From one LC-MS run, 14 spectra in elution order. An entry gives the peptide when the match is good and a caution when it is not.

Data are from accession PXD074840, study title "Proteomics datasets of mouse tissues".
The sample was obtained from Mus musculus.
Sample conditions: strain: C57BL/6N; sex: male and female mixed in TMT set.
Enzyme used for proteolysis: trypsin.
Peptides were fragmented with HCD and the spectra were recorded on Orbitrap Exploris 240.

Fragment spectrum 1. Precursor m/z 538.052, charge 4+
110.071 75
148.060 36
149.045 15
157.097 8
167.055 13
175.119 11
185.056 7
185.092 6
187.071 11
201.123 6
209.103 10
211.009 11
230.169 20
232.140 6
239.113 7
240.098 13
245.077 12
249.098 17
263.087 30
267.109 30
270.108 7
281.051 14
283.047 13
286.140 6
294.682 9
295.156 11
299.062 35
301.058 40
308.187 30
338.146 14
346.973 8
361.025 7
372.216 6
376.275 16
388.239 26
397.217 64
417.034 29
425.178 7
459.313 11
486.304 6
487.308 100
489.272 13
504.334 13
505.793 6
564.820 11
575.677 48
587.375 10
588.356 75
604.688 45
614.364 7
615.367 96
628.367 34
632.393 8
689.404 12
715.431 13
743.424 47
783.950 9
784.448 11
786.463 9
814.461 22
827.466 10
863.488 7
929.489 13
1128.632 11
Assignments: 110.071 is imm H; 175.119 is y1; 230.169 is intact tag; 239.113 is a2; 249.098 is b2-H2O; 267.109 is b2; 338.146 is b3; 425.178 is b4; 505.793 is y15(4+); 564.820 is y8(2+); 575.677 is y12(3+); 604.688 is y13(3+); 628.367 is y14(3+); 1128.632 is y8
Possible sequences:
  [+42.0106]-SHASPAAK[+229.1629]PSNSK[+229.1629]NPR | 90%
PTMs: acetylation on the N-terminus, a TMT 6/10/11-plex tag on K8 and a TMT 6/10/11-plex tag on K13 | Chemical formula: C86[13C]8H155N27[15N]2O28 | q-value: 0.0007 | Protein's organism: Mus musculus
Probably co-isolated: [+229.1629]-GTVQQADE, charge 2, m/z 538.77; its peaks: 148.060 is y1; 263.087 is y2; 388.239 is b2; 487.308 is b3; 615.367 is b4; 743.424 is b5; 814.461 is b6; 929.489 is b7

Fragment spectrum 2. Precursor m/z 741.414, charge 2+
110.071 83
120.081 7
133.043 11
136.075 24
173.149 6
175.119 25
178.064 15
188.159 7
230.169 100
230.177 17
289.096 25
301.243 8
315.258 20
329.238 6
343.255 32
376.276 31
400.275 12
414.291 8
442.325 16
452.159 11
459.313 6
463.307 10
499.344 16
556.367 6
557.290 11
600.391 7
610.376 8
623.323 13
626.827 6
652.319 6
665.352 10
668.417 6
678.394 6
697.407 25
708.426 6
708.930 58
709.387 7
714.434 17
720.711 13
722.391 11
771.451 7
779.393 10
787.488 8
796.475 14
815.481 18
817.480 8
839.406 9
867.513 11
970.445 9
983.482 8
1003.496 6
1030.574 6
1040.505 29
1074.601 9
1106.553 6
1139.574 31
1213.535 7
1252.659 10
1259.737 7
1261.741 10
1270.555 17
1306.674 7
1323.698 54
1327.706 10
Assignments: 120.081 is imm F; 133.043 is imm C(cam); 230.169 is intact tag; 315.258 is a1; 343.255 is b1; 376.276 is y1; 442.325 is b2; 499.344 is b3; 556.367 is b4; 665.352 is y3; 779.393 is y4; 817.480 is b6; 983.482 is y6; 1040.505 is y7; 1106.553 is b8; 1139.574 is y8
Possible sequences:
  [+229.1629]-IVGGFNC[+57.0215]EK[+229.1629] | 99%
PTMs: a TMT 6/10/11-plex tag on the N-terminus, carbamidomethylation on C7 and a TMT 6/10/11-plex tag on K9 | Chemical formula: C60[13C]8H110N14[15N]2O18S | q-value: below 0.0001

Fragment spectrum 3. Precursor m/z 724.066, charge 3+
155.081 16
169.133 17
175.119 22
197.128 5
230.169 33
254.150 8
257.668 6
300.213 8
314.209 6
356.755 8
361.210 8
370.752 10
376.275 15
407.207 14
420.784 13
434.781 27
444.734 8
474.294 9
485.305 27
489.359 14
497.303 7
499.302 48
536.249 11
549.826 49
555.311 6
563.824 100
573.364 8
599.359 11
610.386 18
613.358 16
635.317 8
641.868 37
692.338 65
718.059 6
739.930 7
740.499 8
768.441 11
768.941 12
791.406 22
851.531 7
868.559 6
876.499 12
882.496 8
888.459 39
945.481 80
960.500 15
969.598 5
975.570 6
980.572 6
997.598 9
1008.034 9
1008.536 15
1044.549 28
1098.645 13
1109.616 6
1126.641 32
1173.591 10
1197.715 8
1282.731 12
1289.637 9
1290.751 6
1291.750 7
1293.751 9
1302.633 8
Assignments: 155.081 is internal GP; 169.133 is internal PV-CO; 175.119 is y1; 197.128 is internal PV; 230.169 is intact tag; 254.150 is internal VGP; 257.668 is b2(2+); 314.209 is b3(2+); 370.752 is b4(2+); 407.207 is y3; 434.781 is b5(2+); 444.734 is y8(2+); 497.303 is b2-NH3; 499.302 is b6(2+); 536.249 is y4; 555.311 is b7-NH3(2+); 563.824 is b7(2+); 610.386 is b3-NH3; 613.358 is b8(2+); 635.317 is y5; 641.868 is b9(2+); 692.338 is y6; 718.059 is prec-H2O(3+); 739.930 is b11(2+); 740.499 is b4; 768.441 is b12(2+); 768.941 is b12(2+) M+1; 791.406 is y7; 851.531 is b5-NH3; 868.559 is b5; 882.496 is b14(2+); 888.459 is y8; 945.481 is y9; 969.598 is a6; 980.572 is b6-NH3; 997.598 is b6; 1044.549 is y10; 1098.645 is a7; 1109.616 is b7-NH3; 1126.641 is b7; 1173.591 is y11; 1282.731 is b9; 1302.633 is y12
Possible sequences:
  [+229.1629]-RQLLQEEVGPVGVETMR | 99%
PTMs: a TMT 6/10/11-plex tag on the N-terminus | Chemical formula: C90[13C]4H161N26[15N]O29S | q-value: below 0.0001 | Protein's organism: Mus musculus

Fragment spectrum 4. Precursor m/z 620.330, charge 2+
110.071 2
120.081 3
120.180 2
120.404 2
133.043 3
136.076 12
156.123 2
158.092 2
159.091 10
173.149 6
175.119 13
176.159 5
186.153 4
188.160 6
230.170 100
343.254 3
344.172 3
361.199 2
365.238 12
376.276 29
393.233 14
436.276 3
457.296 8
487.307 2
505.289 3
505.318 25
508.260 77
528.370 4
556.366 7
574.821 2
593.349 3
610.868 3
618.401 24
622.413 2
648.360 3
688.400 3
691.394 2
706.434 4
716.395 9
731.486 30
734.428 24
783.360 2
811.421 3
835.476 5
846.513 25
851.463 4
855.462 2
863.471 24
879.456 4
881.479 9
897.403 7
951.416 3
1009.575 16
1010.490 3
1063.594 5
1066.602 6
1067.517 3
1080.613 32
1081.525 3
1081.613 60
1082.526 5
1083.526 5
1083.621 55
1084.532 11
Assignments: 133.043 is imm C(cam); 136.076 is imm Y; 158.092 is y1-NH3; 159.091 is imm W; 175.119 is y1; 230.170 is intact tag; 343.254 is b1; 344.172 is y2-NH3; 361.199 is y2; 457.296 is b2; 528.370 is a3; 556.366 is b3; 688.400 is a4; 716.395 is b4; 783.360 is y5; 851.463 is a5; 879.456 is b5; 897.403 is y6
Possible sequences:
  [+229.1629]-INVC[+57.0215]YWR | 90%
PTMs: a TMT 6/10/11-plex tag on the N-terminus and carbamidomethylation on C4 | Chemical formula: C54[13C]4H87N14[15N]O13S | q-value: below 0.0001 | Protein's organism: Mus musculus

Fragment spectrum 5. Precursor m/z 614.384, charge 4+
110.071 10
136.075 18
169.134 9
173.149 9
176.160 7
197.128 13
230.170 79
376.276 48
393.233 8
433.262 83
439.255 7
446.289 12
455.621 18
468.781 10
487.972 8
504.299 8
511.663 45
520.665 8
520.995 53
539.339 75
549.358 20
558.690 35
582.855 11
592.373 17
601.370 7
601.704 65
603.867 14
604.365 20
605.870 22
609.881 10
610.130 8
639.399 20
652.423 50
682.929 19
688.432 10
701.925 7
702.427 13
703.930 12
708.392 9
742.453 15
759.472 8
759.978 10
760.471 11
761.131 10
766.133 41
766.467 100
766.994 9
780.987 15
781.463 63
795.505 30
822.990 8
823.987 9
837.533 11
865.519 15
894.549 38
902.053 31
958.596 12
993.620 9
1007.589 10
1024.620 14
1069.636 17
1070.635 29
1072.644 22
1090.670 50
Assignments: 136.075 is imm Y; 169.134 is internal PV-CO; 197.128 is internal PV; 230.170 is intact tag; 376.276 is y1; 393.233 is b1; 433.262 is b3(2+); 439.255 is internal PVIE; 455.621 is b6(3+); 468.781 is b4(2+); 487.972 is b7(3+); 504.299 is b5(2+); 520.995 is b8(3+); 539.339 is y2; 558.690 is b9(3+); 601.704 is b10(3+); 609.881 is prec-H2O(4+); 610.130 is prec-NH3(4+); 639.399 is b11(3+); 652.423 is y3; 682.929 is b6(2+); 780.987 is b8(2+); 781.463 is y4; 795.505 is y10(2+); 837.533 is b9(2+); 865.519 is b3; 894.549 is y5; 902.053 is b10(2+); 958.596 is b11(2+); 993.620 is y6; 1007.589 is b5; 1090.670 is y7
Possible sequences:
  [+229.1629]-YK[+229.1629]DAAK[+229.1629]PVIELYK[+229.1629] | 99%
PTMs: a TMT 6/10/11-plex tag on the N-terminus, a TMT 6/10/11-plex tag on K2, a TMT 6/10/11-plex tag on K6 and a TMT 6/10/11-plex tag on K13 | Chemical formula: C105[13C]16H196N20[15N]4O28 | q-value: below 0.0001 | Protein's organism: Mus musculus

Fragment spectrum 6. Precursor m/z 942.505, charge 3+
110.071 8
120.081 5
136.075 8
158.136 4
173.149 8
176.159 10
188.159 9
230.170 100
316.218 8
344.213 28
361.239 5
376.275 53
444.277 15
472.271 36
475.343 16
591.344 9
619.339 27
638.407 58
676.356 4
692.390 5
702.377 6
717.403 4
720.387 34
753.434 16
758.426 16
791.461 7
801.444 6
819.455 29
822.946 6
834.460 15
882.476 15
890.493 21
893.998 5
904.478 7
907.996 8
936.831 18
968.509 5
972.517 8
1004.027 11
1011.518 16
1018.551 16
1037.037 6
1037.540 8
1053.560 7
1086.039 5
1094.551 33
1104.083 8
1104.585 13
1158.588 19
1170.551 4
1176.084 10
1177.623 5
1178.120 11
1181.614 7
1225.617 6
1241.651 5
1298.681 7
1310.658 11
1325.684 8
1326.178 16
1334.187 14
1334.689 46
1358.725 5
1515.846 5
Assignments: 120.081 is imm F; 136.075 is imm Y; 230.170 is intact tag; 316.218 is a1; 344.213 is b1; 376.275 is y1; 444.277 is a2; 472.271 is b2; 475.343 is y2; 591.344 is a3; 619.339 is b3; 638.407 is y3; 692.390 is a4; 702.377 is b4-H2O; 720.387 is b4; 753.434 is y4; 758.426 is y8(2+); 791.461 is a5; 801.444 is b5-H2O; 819.455 is b5; 822.946 is y9(2+); 834.460 is b10(2+); 882.476 is y5; 890.493 is b6; 904.478 is y10(2+); 907.996 is b11(2+); 936.831 is prec-NH3(3+); 968.509 is y11(2+); 972.517 is b12(2+); 1004.027 is y12(2+); 1011.518 is y6; 1018.551 is b7; 1037.037 is b13(2+); 1037.540 is b13(2+) M+1; 1053.560 is y13(2+); 1086.039 is b14-NH3(2+); 1094.551 is b14(2+); 1104.083 is y14(2+); 1104.585 is y14(2+) M+1; 1158.588 is y7; 1176.084 is b15(2+); 1177.623 is y15(2+); 1178.120 is y15(2+) M+1; 1181.614 is b8; 1225.617 is b16(2+); 1241.651 is y16(2+); 1310.658 is b9; 1515.846 is y8
Possible sequences:
  [+229.1629]-NQFTVAQYEK[+229.1629]FEEDYVK[+229.1629] | 99%
PTMs: a TMT 6/10/11-plex tag on the N-terminus, a TMT 6/10/11-plex tag on K10 and a TMT 6/10/11-plex tag on K17 | Chemical formula: C122[13C]12H200N25[15N]3O38 | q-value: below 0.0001 | Protein's organism: Mus musculus

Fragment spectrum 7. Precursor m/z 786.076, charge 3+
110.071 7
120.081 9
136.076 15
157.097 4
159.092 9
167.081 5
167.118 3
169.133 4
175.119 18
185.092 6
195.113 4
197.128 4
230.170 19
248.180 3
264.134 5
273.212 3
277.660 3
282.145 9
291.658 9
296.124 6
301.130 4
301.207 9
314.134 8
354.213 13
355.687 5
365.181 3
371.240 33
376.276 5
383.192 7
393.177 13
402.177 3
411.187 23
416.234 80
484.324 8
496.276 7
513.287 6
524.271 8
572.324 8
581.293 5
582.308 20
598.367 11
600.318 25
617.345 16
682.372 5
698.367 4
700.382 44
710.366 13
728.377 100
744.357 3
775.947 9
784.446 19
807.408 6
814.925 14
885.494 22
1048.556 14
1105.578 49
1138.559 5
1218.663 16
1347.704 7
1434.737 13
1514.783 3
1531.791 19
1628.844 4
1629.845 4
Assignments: 136.076 is imm Y; 157.097 is internal PS-CO; 159.092 is imm W; 167.081 is internal PS-H2O; 167.118 is internal PP-CO; 169.133 is internal PV-CO; 175.119 is y1; 185.092 is internal PS; 195.113 is internal PP; 197.128 is internal PV; 230.170 is intact tag; 264.134 is internal PPS-H2O; 273.212 is a1; 282.145 is internal PPS; 296.124 is internal PSE-H2O; 301.130 is internal WN; 301.207 is b1; 314.134 is internal PSE; 354.213 is y3-NH3; 371.240 is y3; 402.177 is internal TWN; 411.187 is internal PPSE; 416.234 is b2; 484.324 is y4; 513.287 is b3; 524.271 is internal PPSEL; 572.324 is a4; 581.293 is internal PPSELG; 582.308 is b4-H2O; 598.367 is y5; 600.318 is b4; 700.382 is a5; 710.366 is b5-H2O; 728.377 is b5; 784.446 is y6; 814.925 is y14(2+); 885.494 is y7; 1048.556 is y8; 1105.578 is y9; 1138.559 is b9; 1218.663 is y10; 1347.704 is y11; 1434.737 is y12; 1531.791 is y13; 1628.844 is y14; 1629.845 is y14 M+1
Possible sequences:
  [+229.1629]-ADPSQPPSELGYTWNIPVR | 99%
PTMs: a TMT 6/10/11-plex tag on the N-terminus | Chemical formula: C104[13C]4H163N26[15N]O32 | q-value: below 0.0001 | Protein's organism: Mus musculus

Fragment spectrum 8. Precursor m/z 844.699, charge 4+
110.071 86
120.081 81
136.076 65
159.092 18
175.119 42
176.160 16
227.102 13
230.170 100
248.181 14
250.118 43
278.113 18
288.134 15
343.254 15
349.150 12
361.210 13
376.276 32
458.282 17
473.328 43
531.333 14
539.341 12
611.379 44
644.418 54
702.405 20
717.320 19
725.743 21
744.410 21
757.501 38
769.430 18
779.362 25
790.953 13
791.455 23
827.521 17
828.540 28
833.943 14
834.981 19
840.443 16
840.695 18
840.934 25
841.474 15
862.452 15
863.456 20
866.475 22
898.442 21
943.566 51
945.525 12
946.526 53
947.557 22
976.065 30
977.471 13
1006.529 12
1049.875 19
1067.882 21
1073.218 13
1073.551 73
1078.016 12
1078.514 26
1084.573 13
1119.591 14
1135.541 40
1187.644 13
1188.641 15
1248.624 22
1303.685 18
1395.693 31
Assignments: 120.081 is imm F; 175.119 is y1; 230.170 is intact tag; 361.210 is b1; 611.379 is y8(2+); 779.362 is b5; 790.953 is y11(2+); 791.455 is y11(2+) M+1; 840.443 is prec-NH3(4+); 840.695 is prec-NH3(4+) M+1; 866.475 is y19(3+); 898.442 is b13(2+); 1067.882 is b23(3+); 1078.016 is b16(2+); 1078.514 is b16(2+) M+1
Possible sequences:
  [+229.1629]-MTAMDNASK[+229.1629]NASDMIDK[+229.1629]LTLTFNR | 90%
PTMs: a TMT 6/10/11-plex tag on the N-terminus, a TMT 6/10/11-plex tag on K9 and a TMT 6/10/11-plex tag on K17 | Chemical formula: C135[13C]12H246N35[15N]3O45S3 | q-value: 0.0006 | Protein's organism: Mus musculus

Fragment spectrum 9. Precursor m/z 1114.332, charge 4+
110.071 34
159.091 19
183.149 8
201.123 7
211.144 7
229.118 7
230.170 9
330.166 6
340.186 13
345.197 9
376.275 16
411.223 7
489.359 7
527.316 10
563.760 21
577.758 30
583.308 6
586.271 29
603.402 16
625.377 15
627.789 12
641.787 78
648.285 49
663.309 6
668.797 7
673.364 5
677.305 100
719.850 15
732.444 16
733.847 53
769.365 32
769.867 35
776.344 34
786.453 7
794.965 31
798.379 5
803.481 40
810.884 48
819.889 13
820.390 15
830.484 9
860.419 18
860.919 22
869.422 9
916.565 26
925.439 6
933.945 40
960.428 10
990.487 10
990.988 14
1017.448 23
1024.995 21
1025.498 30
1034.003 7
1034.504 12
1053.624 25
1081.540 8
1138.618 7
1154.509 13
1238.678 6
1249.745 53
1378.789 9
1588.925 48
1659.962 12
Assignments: 110.071 is imm H; 159.091 is imm W; 183.149 is internal PL-CO; 201.123 is internal TV; 211.144 is internal PL; 229.118 is internal VE; 230.170 is intact tag; 330.166 is internal TVE; 340.186 is internal PLE; 345.197 is b1; 376.275 is y1; 411.223 is internal APLE; 489.359 is y2; 527.316 is y7(2+); 577.758 is b9(2+); 603.402 is y3; 625.377 is y9(2+); 641.787 is b10(2+); 648.285 is b4; 668.797 is b11-NH3(2+); 673.364 is internal PLEPVH; 677.305 is b11(2+); 732.444 is y4; 733.847 is b12(2+); 769.365 is b13(2+); 769.867 is b13(2+) M+1; 776.344 is b5; 786.453 is y5-NH3; 794.965 is y12(2+); 803.481 is y5; 810.884 is b14-H2O(2+); 819.889 is b14(2+); 820.390 is b14(2+) M+1; 830.484 is y13(2+); 860.419 is b15-H2O(2+); 860.919 is b15-H2O(2+) M+1; 869.422 is b15(2+); 916.565 is y6; 925.439 is b16-NH3(2+); 933.945 is b16(2+); 960.428 is b7; 990.487 is b17(2+); 990.988 is b17(2+) M+1; 1017.448 is b8; 1024.995 is b18-H2O(2+); 1025.498 is b18-NH3(2+); 1034.003 is b18(2+); 1034.504 is b18(2+) M+1; 1053.624 is y7; 1081.540 is b19-H2O(2+); 1154.509 is b9; 1249.745 is y9; 1378.789 is y10; 1588.925 is y12; 1659.962 is y13
Possible sequences:
  [+229.1629]-DMGDQPSGHQAIATVEISIVENSWAPLEPVHLAENLK[+229.1629] | 99%
PTMs: a TMT 6/10/11-plex tag on the N-terminus and a TMT 6/10/11-plex tag on K37 | Chemical formula: C191[13C]8H315N49[15N]2O62S | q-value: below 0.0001 | Protein's organism: Mus musculus

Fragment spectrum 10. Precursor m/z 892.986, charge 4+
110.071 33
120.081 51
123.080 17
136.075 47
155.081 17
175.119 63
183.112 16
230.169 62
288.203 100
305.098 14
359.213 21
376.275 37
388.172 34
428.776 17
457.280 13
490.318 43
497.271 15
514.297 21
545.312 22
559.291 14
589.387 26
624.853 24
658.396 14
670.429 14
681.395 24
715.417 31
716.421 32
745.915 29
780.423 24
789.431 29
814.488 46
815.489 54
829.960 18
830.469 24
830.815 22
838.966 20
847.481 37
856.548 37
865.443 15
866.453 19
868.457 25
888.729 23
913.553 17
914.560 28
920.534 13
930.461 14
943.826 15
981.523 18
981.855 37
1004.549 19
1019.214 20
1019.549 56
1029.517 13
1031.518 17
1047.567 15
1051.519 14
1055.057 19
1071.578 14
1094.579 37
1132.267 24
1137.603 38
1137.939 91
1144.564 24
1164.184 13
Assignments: 120.081 is imm F; 136.075 is imm Y; 175.119 is y1; 230.169 is intact tag; 288.203 is y2; 359.213 is b1; 497.271 is y4-NH3; 514.297 is y4; 559.291 is b3; 670.429 is y9(2+); 865.443 is b11(2+); 888.729 is prec-NH3(4+); 920.534 is y13(2+); 943.826 is b18(3+); 981.523 is b19(3+); 981.855 is b19(3+) M+1; 1019.214 is b20(3+); 1019.549 is b20(3+) M+1; 1094.579 is b22(3+); 1132.267 is b23(3+)
Possible sequences:
  [+229.1629]-EAEGSFTEYEK[+229.1629]EIEELK[+229.1629]ELLPEIR | 90%
PTMs: a TMT 6/10/11-plex tag on the N-terminus, a TMT 6/10/11-plex tag on K11 and a TMT 6/10/11-plex tag on K17 | Chemical formula: C152[13C]12H261N32[15N]3O52 | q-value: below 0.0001 | Protein's organism: Mus musculus

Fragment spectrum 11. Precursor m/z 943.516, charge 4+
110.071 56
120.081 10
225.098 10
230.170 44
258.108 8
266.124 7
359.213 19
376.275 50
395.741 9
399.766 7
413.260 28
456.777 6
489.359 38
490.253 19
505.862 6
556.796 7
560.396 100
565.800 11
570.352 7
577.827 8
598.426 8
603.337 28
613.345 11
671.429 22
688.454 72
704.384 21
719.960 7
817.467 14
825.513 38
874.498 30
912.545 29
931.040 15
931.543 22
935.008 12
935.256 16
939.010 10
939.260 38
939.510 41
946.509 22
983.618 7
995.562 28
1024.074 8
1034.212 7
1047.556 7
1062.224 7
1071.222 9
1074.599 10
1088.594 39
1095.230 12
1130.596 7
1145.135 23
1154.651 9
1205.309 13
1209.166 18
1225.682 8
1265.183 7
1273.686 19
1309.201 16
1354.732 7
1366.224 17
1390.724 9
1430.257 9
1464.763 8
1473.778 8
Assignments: 110.071 is imm H; 225.098 is internal SH; 230.170 is intact tag; 258.108 is internal QE; 266.124 is internal HQ; 359.213 is b1; 376.275 is y1; 413.260 is y5(2+); 456.777 is y6(2+); 489.359 is y2; 490.253 is b2; 560.396 is y3; 577.827 is y8(2+); 603.337 is b3; 613.345 is y9(2+); 671.429 is y4-NH3; 688.454 is y4; 704.384 is b4; 817.467 is b5; 825.513 is y5; 874.498 is b11(2+); 912.545 is y6; 931.040 is b12(2+); 931.543 is b12(2+) M+1; 939.010 is prec-H2O(4+); 939.260 is prec-NH3(4+); 939.510 is prec-NH3(4+) M+1; 946.509 is b6; 995.562 is b13(2+); 1024.074 is b14(2+); 1047.556 is b7; 1071.222 is b24(3+); 1088.594 is b15(2+); 1130.596 is b8-H2O; 1145.135 is b16(2+); 1154.651 is y8; 1209.166 is b17(2+); 1225.682 is y9; 1265.183 is b18-NH3(2+); 1273.686 is b18(2+); 1309.201 is b19(2+); 1354.732 is y10; 1366.224 is b20(2+); 1390.724 is b10; 1430.257 is b21(2+); 1464.763 is y11-H2O; 1473.778 is b22(2+)
Possible sequences:
  [+229.1629]-EMITLETTLEK[+229.1629]LEGELQEANQSHQALK[+229.1629] | 99%
PTMs: a TMT 6/10/11-plex tag on the N-terminus, a TMT 6/10/11-plex tag on K11 and a TMT 6/10/11-plex tag on K27 | Chemical formula: C155[13C]12H279N38[15N]3O54S | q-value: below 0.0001 | Protein's organism: Mus musculus

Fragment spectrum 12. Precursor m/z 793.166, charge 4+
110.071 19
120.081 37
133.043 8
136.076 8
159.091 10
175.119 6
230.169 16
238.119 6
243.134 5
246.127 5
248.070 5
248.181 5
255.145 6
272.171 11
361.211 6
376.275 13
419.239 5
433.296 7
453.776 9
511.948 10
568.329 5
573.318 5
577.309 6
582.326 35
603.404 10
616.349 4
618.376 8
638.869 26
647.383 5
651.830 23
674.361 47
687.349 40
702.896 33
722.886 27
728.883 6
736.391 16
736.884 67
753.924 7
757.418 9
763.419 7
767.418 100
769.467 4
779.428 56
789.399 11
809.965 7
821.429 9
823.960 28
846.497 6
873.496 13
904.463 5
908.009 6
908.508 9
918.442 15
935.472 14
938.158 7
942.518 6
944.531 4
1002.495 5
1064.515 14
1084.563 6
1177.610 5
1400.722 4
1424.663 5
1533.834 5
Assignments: 120.081 is imm F; 133.043 is imm C(cam); 175.119 is y1; 230.169 is intact tag; 243.134 is internal EL; 248.070 is internal SC[+57.0215]; 255.145 is y2-NH3; 272.171 is y2; 419.239 is y3; 453.776 is b4(2+); 573.318 is b6-H2O(2+); 577.309 is y5; 582.326 is b6(2+); 638.869 is b7(2+); 674.361 is y6; 702.896 is b8(2+); 767.418 is b9(2+); 821.429 is y7; 823.960 is b10(2+); 873.496 is b11(2+); 908.009 is b12-H2O(2+); 908.508 is b12-H2O(2+) M+1; 918.442 is y8-NH3; 935.472 is y8; 1064.515 is y9; 1424.663 is y12; 1533.834 is b9
Possible sequences:
  [+229.1629]-FK[+229.1629]GDQELQEIVSC[+57.0215]IENFPSAFPR | 99%
PTMs: a TMT 6/10/11-plex tag on the N-terminus, a TMT 6/10/11-plex tag on K2 and carbamidomethylation on C13 | Chemical formula: C137[13C]8H223N33[15N]2O42S | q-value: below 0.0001

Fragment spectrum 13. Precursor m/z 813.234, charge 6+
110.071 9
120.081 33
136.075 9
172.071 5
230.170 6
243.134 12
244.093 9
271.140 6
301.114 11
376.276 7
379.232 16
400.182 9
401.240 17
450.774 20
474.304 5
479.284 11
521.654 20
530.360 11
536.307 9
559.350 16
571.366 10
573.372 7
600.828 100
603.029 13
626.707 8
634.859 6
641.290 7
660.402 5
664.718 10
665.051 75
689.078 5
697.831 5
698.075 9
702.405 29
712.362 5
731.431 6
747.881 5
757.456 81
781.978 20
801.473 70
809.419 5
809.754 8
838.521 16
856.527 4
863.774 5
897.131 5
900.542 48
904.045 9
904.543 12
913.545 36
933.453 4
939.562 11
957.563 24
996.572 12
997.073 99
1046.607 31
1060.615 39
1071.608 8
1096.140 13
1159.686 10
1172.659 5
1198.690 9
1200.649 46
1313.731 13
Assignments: 110.071 is imm H; 120.081 is imm F; 136.075 is imm Y; 230.170 is intact tag; 376.276 is y1; 536.307 is y2; 641.290 is y9(2+); 697.831 is y10(2+); 712.362 is b11(2+); 747.881 is b12(2+); 809.419 is b20(3+); 809.754 is b20(3+) M+1; 863.774 is b21(3+)
Possible sequences:
  [+229.1629]-IGINAEHSWADAPIVGHLWEYVMATDVFQLGYSEDGHC[+57.0215]K[+229.1629] | 60%
Probably co-isolated: [+229.1629]-K[+229.1629]K[+229.1629]DLFQDLMADVVFGVPSVIVSR, charge 4, m/z 813.48; its peaks: 474.304 is y4; 573.372 is y5; 660.402 is y6; 757.456 is y7; 856.527 is y8; 913.545 is y9; 1060.615 is y10; 1159.686 is y11

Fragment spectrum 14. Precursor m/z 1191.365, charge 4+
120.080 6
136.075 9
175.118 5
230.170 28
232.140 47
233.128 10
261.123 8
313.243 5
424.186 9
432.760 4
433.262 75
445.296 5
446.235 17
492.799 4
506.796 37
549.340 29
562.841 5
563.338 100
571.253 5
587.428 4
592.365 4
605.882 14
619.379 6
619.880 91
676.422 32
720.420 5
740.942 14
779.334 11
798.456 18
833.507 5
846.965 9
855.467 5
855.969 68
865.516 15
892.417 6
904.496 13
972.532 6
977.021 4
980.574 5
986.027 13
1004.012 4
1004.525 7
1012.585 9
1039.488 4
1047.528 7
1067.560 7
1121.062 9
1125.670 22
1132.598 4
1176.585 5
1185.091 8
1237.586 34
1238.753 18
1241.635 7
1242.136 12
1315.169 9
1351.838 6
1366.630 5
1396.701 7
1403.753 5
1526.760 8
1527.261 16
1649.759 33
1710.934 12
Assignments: 120.080 is imm F; 136.075 is imm Y; 175.118 is y1; 230.170 is intact tag; 232.140 is y2; 233.128 is internal PY-CO; 261.123 is internal PY; 424.186 is internal PYY; 433.262 is b3(2+); 445.296 is internal SK[+229.1629]; 446.235 is y4; 506.796 is b4(2+); 563.338 is b5(2+); 571.253 is internal PYYF; 587.428 is b1; 592.365 is internal FSK[+229.1629]; 619.880 is b6(2+); 676.422 is b7(2+); 720.420 is internal QFSK[+229.1629]; 740.942 is b8(2+); 779.334 is y7; 798.456 is b9(2+); 846.965 is b10-H2O(2+); 855.969 is b10(2+); 865.516 is b3; 892.417 is y8; 904.496 is b11(2+); 977.021 is b12-H2O(2+); 986.027 is b12(2+); 1004.012 is y15(2+); 1012.585 is b4; 1039.488 is y9; 1047.528 is y16(2+); 1067.560 is b13(2+); 1121.062 is y17(2+); 1125.670 is b5; 1176.585 is y18-NH3(2+); 1185.091 is y18(2+); 1237.586 is y11; 1238.753 is b6; 1241.635 is y19(2+); 1242.136 is y19(2+) M+1; 1315.169 is y20(2+); 1351.838 is b7; 1366.630 is y12; 1396.701 is y21(2+); 1526.760 is y23(2+); 1527.261 is y23(2+) M+1; 1649.759 is y14; 1710.934 is b10
Possible sequences:
  [+229.1629]-K[+229.1629]YDFLIIEDDPYYFLQFSK[+229.1629]PWEPTFLSMDVDGR | 99%
PTMs: a TMT 6/10/11-plex tag on the N-terminus, a TMT 6/10/11-plex tag on K1 and a TMT 6/10/11-plex tag on K19 | Chemical formula: C218[13C]12H332N43[15N]3O61S | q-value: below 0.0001 | Protein's organism: Mus musculus